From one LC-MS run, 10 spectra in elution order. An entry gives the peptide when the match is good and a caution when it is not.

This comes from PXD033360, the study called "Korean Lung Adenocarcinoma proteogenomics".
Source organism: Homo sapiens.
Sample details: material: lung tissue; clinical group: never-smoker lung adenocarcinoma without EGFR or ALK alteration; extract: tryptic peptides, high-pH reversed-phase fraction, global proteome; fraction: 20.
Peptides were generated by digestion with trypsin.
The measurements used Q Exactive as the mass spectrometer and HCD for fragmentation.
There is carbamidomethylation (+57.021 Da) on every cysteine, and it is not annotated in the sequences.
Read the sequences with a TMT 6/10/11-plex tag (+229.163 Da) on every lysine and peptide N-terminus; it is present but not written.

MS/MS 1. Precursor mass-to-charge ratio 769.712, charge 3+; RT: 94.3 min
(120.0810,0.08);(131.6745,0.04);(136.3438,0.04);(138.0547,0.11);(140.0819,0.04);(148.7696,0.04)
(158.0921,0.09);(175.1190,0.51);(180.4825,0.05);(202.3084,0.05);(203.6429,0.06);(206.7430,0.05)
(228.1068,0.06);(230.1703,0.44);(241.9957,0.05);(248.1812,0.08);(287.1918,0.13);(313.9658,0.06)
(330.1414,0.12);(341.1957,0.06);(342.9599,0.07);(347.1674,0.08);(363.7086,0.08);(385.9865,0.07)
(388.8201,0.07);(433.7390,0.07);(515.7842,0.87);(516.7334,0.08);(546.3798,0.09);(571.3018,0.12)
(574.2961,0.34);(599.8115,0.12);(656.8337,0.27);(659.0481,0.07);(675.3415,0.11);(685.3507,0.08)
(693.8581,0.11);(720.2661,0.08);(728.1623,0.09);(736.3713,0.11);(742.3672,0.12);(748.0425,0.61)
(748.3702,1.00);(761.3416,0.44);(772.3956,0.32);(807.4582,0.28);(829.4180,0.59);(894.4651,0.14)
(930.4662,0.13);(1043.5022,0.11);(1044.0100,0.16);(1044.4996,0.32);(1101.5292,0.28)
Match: GPRGEQGFM(ox)GNTGPTGAVGDR picked at isotope +1 (99%)
Taxon: Homo sapiens
Fragment assignments:
175.1190 → y_1
347.1674 → y_3
574.2961 → y_6
675.3415 → y_7
772.3956 → y_8
829.4180 → y_9
930.4662 → y_10
1044.4996 → y_11
1101.5292 → y_12
287.1918 → b_1
363.7086 → b_5²⁺
158.0921 → y_1-NH3
330.1414 → y_3-NH3
894.4651 → b_7-NH3
748.0425 → precursor-CH4SO³⁺
120.0810 → Imm-F
230.1703 → intact tag
748.3702 → precursor-CH4SO³⁺ M+1

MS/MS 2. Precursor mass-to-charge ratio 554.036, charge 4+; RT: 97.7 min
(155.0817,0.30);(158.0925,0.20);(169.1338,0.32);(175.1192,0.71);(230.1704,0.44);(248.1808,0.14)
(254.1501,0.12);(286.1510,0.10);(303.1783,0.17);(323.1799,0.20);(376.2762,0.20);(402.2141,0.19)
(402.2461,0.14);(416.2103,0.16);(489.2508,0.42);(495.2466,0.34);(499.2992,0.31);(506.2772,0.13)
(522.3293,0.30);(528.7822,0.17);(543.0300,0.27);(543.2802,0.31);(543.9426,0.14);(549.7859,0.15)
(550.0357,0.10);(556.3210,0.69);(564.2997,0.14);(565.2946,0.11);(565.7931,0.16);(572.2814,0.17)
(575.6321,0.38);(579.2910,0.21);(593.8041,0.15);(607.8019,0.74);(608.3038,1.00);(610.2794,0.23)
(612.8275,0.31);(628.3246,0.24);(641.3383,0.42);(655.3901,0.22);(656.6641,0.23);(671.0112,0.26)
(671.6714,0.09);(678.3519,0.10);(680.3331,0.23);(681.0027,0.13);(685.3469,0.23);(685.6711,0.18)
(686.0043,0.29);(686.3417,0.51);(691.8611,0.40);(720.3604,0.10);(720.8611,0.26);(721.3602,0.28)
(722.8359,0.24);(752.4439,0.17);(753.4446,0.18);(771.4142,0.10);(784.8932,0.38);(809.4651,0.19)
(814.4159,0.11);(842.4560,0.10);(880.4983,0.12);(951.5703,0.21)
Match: no reliable match

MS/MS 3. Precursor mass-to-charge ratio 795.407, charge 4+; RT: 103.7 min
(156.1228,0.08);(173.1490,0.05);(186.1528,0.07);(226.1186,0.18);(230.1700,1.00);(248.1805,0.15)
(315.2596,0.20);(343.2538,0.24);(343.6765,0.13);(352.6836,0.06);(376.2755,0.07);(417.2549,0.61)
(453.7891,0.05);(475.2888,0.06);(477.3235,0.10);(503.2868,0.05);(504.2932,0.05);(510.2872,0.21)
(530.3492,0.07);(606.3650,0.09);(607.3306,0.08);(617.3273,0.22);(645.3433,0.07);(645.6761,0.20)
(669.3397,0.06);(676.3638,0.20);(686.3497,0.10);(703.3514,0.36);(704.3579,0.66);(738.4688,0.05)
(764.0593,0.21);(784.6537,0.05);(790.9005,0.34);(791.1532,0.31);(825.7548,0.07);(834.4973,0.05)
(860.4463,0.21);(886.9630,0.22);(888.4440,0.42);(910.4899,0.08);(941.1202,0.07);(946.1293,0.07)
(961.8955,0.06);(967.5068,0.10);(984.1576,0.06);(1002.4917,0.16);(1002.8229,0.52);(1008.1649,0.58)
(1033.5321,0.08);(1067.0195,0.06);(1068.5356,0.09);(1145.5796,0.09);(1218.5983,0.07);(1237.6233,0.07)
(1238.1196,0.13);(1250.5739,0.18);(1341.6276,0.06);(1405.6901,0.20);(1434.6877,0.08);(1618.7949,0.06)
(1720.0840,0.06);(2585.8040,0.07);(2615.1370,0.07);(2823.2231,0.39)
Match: LCNSPSPQMNGKPCEGEARETK picked at isotope +1 (99%)
Taxon: Homo sapiens
Fragment assignments:
376.2755 → y_1
477.3235 → y_2
606.3650 → y_3
417.2549 → y_5²⁺
510.2872 → y_7²⁺
1405.6901 → y_10
703.3514 → y_10²⁺
910.4899 → y_12²⁺
607.3306 → y_12³⁺
967.5068 → y_13²⁺
645.3433 → y_13³⁺
1145.5796 → y_16²⁺
764.0593 → y_16³⁺
1237.6233 → y_18²⁺
343.2538 → b_1
503.2868 → b_2
617.3273 → b_3
704.3579 → b_4
888.4440 → b_6
886.9630 → b_12²⁺
686.3497 → b_4-H2O
315.2596 → a_1
475.2888 → a_2
676.3638 → a_4
860.4463 → a_6
790.9005 → precursor-NH3⁴⁺
226.1186 → int PQ
230.1700 → intact tag
504.2932 → b_2 M+1
645.6761 → y_13³⁺ M+1
791.1532 → precursor-NH3⁴⁺ M+1
1238.1196 → y_18²⁺ M+1

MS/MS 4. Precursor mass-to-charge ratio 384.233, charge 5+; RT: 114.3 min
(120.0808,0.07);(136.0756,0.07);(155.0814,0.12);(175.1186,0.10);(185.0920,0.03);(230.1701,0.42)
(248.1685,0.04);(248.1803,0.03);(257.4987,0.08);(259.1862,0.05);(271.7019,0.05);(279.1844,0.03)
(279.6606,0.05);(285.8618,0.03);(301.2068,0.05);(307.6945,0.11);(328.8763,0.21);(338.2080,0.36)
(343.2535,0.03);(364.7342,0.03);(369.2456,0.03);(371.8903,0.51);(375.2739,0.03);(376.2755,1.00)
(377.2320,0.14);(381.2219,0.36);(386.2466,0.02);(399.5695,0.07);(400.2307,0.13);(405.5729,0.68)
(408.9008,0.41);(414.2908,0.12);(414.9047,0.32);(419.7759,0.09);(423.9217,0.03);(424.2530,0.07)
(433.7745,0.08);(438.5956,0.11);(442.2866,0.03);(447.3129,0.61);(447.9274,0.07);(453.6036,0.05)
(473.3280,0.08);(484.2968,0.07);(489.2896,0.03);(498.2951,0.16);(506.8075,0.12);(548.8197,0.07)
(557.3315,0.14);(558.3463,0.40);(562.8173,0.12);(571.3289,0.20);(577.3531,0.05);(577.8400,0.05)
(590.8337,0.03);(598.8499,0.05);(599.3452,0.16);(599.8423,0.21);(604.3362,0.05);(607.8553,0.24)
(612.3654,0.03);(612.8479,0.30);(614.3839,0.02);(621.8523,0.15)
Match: RLDRLEETVQAK picked at isotope +1 (99%)
Taxon: Homo sapiens
Fragment assignments:
376.2755 → y_1
447.3129 → y_2
614.3839 → b_3
307.6945 → b_3²⁺
257.4987 → b_4³⁺
442.2866 → b_5²⁺
506.8075 → b_6²⁺
338.2080 → b_6³⁺
571.3289 → b_7²⁺
381.2219 → b_7³⁺
621.8523 → b_8²⁺
414.9047 → b_8³⁺
447.9274 → b_9³⁺
558.3463 → y_3-NH3
377.2320 → b_4-NH3²⁺
433.7745 → b_5-NH3²⁺
498.2951 → b_6-NH3²⁺
562.8173 → b_7-NH3²⁺
612.8479 → b_8-H2O²⁺
230.1701 → intact tag

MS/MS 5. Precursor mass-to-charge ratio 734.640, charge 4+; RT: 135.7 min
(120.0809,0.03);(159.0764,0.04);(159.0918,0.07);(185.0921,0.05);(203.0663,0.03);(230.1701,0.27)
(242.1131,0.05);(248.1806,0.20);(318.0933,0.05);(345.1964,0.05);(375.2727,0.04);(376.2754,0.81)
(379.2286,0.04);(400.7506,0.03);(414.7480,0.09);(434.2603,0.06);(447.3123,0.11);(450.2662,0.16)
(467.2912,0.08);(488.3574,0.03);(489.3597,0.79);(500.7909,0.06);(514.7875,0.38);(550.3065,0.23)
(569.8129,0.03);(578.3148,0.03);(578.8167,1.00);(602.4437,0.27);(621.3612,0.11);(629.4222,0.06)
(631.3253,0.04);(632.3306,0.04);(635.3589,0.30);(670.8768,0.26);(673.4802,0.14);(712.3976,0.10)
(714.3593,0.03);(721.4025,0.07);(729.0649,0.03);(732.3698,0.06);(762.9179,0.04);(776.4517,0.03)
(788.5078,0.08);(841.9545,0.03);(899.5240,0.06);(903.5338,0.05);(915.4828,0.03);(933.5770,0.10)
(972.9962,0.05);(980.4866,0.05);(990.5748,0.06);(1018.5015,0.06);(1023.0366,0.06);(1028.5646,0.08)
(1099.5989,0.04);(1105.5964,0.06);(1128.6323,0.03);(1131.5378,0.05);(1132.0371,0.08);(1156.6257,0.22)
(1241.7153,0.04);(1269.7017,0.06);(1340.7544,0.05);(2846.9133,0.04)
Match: RAAAASAAEAGIATTGTEDSDDALLK picked at isotope +1 (99%)
Taxon: Homo sapiens
Fragment assignments:
376.2754 → y_1
489.3597 → y_2
602.4437 → y_3
673.4802 → y_4
788.5078 → y_5
903.5338 → y_6
990.5748 → y_7
1105.5964 → y_8
379.2286 → b_6²⁺
414.7480 → b_7²⁺
899.5240 → b_8
450.2662 → b_8²⁺
1028.5646 → b_9
514.7875 → b_9²⁺
1099.5989 → b_10
550.3065 → b_10²⁺
1156.6257 → b_11
578.8167 → b_11²⁺
1269.7017 → b_12
635.3589 → b_12²⁺
1340.7544 → b_13
670.8768 → b_13²⁺
721.4025 → b_14²⁺
915.4828 → b_18²⁺
972.9962 → b_19²⁺
1131.5378 → b_22²⁺
569.8129 → b_11-H2O²⁺
712.3976 → b_14-H2O²⁺
762.9179 → b_15-H2O²⁺
841.9545 → b_17-H2O²⁺
1128.6323 → a_11
1241.7153 → a_12
159.0764 → int AS
203.0663 → int DS
318.0933 → int DSD
230.1701 → intact tag
1132.0371 → b_22²⁺ M+1

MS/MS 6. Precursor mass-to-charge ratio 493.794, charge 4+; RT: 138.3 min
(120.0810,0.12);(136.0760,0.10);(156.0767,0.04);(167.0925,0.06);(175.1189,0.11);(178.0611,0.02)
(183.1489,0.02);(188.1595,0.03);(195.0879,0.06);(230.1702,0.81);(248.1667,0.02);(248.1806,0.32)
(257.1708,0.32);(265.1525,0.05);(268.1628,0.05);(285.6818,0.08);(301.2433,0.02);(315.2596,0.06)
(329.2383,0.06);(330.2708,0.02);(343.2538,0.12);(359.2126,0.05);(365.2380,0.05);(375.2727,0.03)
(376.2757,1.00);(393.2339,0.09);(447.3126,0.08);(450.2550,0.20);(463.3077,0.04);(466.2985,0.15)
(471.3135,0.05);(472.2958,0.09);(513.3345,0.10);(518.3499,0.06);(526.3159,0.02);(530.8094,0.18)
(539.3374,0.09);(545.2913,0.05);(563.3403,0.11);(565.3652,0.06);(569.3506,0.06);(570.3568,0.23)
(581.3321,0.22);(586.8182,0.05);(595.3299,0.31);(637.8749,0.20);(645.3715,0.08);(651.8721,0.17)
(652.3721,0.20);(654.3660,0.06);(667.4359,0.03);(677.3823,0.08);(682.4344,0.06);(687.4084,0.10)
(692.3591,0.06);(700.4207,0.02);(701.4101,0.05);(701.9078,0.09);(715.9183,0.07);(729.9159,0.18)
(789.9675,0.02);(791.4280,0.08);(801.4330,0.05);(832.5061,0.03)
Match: YGINNIRELVGHK picked at isotope +1 (99%)
Taxon: Homo sapiens
Fragment assignments:
376.2757 → y_1
513.3345 → y_2
257.1708 → y_2²⁺
570.3568 → y_3
285.6818 → y_3²⁺
789.9675 → y_12²⁺
393.2339 → b_1
450.2550 → b_2
563.3403 → b_3
677.3823 → b_4
791.4280 → b_5
530.8094 → b_7²⁺
595.3299 → b_8²⁺
651.8721 → b_9²⁺
701.4101 → b_10²⁺
729.9159 → b_11²⁺
586.8182 → b_8-NH3²⁺
365.2380 → a_1
167.0925 → int GH-CO
195.0879 → int GH
136.0760 → Imm-Y
230.1702 → intact tag
652.3721 → b_9²⁺ M+1
701.9078 → b_10²⁺ M+1

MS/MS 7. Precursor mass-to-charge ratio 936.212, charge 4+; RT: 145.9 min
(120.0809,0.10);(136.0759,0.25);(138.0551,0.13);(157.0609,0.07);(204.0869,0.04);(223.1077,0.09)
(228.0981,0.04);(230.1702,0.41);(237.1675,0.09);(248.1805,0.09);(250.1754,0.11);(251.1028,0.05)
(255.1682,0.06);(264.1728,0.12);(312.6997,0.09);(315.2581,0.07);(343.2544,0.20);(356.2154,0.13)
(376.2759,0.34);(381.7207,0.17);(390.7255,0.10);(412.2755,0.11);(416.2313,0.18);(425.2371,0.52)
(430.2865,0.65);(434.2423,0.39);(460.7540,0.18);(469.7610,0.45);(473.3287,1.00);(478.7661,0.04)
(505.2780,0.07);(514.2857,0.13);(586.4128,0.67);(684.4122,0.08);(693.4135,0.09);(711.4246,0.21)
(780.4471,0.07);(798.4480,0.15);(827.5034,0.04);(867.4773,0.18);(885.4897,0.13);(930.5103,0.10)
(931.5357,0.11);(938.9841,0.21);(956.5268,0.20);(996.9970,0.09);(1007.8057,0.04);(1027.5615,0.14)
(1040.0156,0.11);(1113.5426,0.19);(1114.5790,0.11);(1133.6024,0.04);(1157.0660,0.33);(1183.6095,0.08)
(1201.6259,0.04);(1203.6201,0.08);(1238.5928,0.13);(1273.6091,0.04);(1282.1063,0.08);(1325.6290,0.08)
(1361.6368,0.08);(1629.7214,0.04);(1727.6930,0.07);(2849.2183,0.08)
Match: LSPPSSSAASSYSFSDLNSTRGDADM(ox)YDLPK picked at isotope +1 (85%); or another sequence or form (15%)
Taxon: Homo sapiens
Fragment assignments:
376.2759 → y_1
473.3287 → y_2
237.1675 → y_2²⁺
586.4128 → y_3
343.2544 → b_1
430.2865 → b_2
711.4246 → b_5
885.4897 → b_7
956.5268 → b_8
1027.5615 → b_9
1201.6259 → b_11
684.4122 → y_4-NH3
1133.6024 → y_8-CH4SO
412.2755 → b_2-H2O
693.4135 → b_5-H2O
780.4471 → b_6-H2O
867.4773 → b_7-H2O
1183.6095 → b_11-H2O
315.2581 → a_1
223.1077 → int SY-CO
251.1028 → int SY
120.0809 → Imm-F
136.0759 → Imm-Y
230.1702 → intact tag

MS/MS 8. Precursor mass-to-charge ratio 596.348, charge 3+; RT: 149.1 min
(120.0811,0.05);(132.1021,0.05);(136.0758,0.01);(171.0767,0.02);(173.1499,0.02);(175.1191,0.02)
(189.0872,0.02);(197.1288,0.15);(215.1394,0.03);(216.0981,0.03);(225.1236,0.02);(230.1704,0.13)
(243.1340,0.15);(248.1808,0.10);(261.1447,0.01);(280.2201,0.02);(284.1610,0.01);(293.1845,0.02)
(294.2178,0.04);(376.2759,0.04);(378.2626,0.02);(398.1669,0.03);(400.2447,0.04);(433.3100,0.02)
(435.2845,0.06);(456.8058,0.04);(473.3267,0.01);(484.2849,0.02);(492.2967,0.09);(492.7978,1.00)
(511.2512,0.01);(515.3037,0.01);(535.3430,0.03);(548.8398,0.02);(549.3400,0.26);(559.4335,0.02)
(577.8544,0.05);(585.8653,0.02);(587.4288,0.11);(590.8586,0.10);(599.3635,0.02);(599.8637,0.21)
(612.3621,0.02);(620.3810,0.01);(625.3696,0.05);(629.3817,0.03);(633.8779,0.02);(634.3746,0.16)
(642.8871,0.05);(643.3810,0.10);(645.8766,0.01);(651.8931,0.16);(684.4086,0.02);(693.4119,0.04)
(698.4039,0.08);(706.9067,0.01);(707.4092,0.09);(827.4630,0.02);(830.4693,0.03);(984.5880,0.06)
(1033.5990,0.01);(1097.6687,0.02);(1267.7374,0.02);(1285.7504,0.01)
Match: KPANDITSQLEI (99%)
Specificity: one end was not made by the enzyme
Fragment assignments:
132.1021 → y_1
261.1447 → y_2
587.4288 → b_1
294.2178 → b_1²⁺
378.2626 → b_3²⁺
435.2845 → b_4²⁺
984.5880 → b_5
492.7978 → b_5²⁺
1097.6687 → b_6
549.3400 → b_6²⁺
599.8637 → b_7²⁺
1285.7504 → b_8
643.3810 → b_8²⁺
707.4092 → b_9²⁺
243.1340 → y_2-H2O
590.8586 → b_7-H2O²⁺
1267.7374 → b_8-H2O
634.3746 → b_8-H2O²⁺
698.4039 → b_9-H2O²⁺
559.4335 → a_1
171.0767 → int TS-H2O
189.0872 → int TS
197.1288 → int IT-H2O
215.1394 → int IT
216.0981 → int SQ
398.1669 → int PAND
511.2512 → int PANDI
230.1704 → intact tag

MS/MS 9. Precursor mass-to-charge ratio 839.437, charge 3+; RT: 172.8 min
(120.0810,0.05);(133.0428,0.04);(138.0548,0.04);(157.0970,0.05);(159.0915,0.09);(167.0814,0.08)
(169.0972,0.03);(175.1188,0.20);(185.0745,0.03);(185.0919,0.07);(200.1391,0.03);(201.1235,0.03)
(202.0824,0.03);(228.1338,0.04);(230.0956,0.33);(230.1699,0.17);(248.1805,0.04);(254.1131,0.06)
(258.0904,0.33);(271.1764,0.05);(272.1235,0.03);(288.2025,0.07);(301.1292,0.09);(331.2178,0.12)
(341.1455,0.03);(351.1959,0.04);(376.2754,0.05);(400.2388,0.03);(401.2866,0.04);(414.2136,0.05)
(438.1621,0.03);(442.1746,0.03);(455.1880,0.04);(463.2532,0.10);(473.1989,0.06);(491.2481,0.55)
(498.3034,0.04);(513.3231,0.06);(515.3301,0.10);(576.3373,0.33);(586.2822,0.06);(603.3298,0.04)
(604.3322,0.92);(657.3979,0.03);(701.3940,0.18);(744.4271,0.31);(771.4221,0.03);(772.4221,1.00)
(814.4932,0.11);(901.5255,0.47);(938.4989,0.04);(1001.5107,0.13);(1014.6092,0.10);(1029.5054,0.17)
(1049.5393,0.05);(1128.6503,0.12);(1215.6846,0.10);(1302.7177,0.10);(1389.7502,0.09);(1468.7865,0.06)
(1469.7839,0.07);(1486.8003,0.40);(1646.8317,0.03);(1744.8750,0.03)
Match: TCLPAPCPSSSNISLWNILR picked at isotope +1 (99%)
Taxon: Homo sapiens
Fragment assignments:
175.1188 → y_1
288.2025 → y_2
401.2866 → y_3
515.3301 → y_4
814.4932 → y_6
901.5255 → y_7
1014.6092 → y_8
1128.6503 → y_9
1215.6846 → y_10
1302.7177 → y_11
1389.7502 → y_12
1486.8003 → y_13
1646.8317 → y_14
331.2178 → b_1
491.2481 → b_2
604.3322 → b_3
772.4221 → b_5
1029.5054 → b_7
271.1764 → y_2-NH3
498.3034 → y_4-NH3
1468.7865 → y_13-H2O
1469.7839 → y_13-NH3
463.2532 → a_2
576.3373 → a_3
744.4271 → a_5
1001.5107 → a_7
157.0970 → int PS-CO
167.0814 → int PS-H2O
169.0972 → int PA
185.0919 → int PS
200.1391 → int NI-CO
201.1235 → int IS
202.0824 → int SN
228.1338 → int NI
230.0956 → int PC-CO
254.1131 → int PSS-H2O
258.0904 → int PC
272.1235 → int PSS
301.1292 → int WN
414.2136 → int LWN
442.1746 → int PCPS
473.1989 → int PSSSN
586.2822 → int PSSSNI
133.0428 → Imm-C(cam)
159.0915 → Imm-W
230.1699 → intact tag

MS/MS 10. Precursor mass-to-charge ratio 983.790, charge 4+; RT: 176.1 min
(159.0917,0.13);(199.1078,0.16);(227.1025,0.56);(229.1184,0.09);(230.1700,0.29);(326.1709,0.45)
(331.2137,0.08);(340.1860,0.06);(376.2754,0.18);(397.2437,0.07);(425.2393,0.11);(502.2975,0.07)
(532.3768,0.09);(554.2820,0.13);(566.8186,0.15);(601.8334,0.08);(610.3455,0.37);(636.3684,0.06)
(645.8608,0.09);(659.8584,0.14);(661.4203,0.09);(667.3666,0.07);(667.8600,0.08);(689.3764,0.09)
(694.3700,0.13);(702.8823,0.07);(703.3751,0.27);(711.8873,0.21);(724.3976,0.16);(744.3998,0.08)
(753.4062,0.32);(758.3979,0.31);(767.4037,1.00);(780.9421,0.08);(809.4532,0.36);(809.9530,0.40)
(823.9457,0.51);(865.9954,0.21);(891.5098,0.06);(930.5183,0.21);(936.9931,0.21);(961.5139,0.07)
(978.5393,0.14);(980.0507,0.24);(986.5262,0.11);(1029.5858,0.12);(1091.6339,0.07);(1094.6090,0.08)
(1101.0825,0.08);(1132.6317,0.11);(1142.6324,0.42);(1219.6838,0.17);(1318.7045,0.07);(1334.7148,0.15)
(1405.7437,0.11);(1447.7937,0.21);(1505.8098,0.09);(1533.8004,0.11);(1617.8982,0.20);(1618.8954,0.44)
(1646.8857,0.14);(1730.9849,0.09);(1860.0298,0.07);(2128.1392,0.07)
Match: SYRPAQVTWSQLPEVVELGILDQLSTEERK picked at isotope +2 (99%)
Taxon: Homo sapiens
Fragment assignments:
376.2754 → y_1
532.3768 → y_2
661.4203 → y_3
331.2137 → y_3²⁺
891.5098 → y_5
978.5393 → y_6
1091.6339 → y_7
1219.6838 → y_8
610.3455 → y_8²⁺
1334.7148 → y_9
667.8600 → y_9²⁺
1447.7937 → y_10
724.3976 → y_10²⁺
780.9421 → y_11²⁺
1617.8982 → y_12
809.4532 → y_12²⁺
1730.9849 → y_13
865.9954 → y_13²⁺
1860.0298 → y_14
930.5183 → y_14²⁺
980.0507 → y_15²⁺
1029.5858 → y_16²⁺
1142.6324 → y_18²⁺
636.3684 → b_3
1132.6317 → b_8
566.8186 → b_8²⁺
1318.7045 → b_9
659.8584 → b_9²⁺
1405.7437 → b_10
703.3751 → b_10²⁺
1533.8004 → b_11
767.4037 → b_11²⁺
1646.8857 → b_12
823.9457 → b_12²⁺
936.9931 → b_14²⁺
986.5262 → b_15²⁺
961.5139 → y_6-NH3
601.8334 → y_8-NH3²⁺
694.3700 → b_10-H2O²⁺
758.3979 → b_11-H2O²⁺
1505.8098 → a_11
1618.8954 → a_12
199.1078 → int PE-CO
227.1025 → int PE
229.1184 → int EV
326.1709 → int PEV
340.1860 → int LPE
425.2393 → int PEVV
554.2820 → int PEVVE
667.3666 → int PEVVEL
159.0917 → Imm-W
230.1700 → intact tag
809.9530 → y_12²⁺ M+1